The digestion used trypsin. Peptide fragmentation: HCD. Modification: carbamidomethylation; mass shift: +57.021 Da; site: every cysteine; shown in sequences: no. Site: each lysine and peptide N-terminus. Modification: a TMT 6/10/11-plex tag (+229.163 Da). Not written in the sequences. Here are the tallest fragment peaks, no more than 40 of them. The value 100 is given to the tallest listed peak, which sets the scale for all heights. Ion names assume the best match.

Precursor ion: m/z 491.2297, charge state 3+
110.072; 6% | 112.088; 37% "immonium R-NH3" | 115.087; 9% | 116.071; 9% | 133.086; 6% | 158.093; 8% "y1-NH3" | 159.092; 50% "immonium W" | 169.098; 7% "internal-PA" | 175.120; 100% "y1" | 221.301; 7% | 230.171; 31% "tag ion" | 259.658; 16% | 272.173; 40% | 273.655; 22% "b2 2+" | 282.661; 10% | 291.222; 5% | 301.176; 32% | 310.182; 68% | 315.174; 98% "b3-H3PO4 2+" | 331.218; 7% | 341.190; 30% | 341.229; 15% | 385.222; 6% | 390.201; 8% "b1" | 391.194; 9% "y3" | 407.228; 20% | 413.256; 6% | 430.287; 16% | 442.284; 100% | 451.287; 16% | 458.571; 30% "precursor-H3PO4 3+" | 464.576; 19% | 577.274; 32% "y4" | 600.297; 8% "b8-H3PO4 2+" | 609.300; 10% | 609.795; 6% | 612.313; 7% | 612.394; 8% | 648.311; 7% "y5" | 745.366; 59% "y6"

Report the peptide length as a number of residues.
9 residues.

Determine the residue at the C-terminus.
Arginine, symbol R.

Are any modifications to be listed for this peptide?
Yes, this peptide carries phosphorylation on T3.

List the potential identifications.
CRT(+79.97)PAWTDR
Reliability: near certain, 99%

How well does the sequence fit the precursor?
Theoretical m/z = 491.2287, thus error = +2.1 ppm.

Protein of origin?
Synaptojanin-1 (Synj1, Q8CHC4), residues 799 to 807; it is shared, with other genes numbering 1.

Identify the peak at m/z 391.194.
The peak at m/z 391.194 is assigned to y3, which represents the last 3 residues (TDR), charge 1+.

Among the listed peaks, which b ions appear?
b1 and b2.